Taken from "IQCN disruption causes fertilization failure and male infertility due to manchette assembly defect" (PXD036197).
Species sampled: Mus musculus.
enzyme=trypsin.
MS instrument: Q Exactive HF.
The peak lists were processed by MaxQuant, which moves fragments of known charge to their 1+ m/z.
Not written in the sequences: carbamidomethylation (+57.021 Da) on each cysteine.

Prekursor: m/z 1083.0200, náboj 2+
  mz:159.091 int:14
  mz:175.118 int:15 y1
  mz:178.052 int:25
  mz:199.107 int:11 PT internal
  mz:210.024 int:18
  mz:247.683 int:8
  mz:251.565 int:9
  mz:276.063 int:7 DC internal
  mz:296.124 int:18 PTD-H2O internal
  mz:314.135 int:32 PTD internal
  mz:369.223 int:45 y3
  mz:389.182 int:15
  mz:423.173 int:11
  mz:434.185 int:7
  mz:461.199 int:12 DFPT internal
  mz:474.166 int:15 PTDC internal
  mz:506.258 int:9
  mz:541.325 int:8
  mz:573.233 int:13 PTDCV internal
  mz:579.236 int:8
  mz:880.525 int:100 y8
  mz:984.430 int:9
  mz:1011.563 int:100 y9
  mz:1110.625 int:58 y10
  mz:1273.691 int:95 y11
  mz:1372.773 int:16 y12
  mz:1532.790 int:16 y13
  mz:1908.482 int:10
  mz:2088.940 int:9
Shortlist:
* GDFPTDCVYVMPTVTLPPR (prob. 90%)
Mass error: -3.6 ppm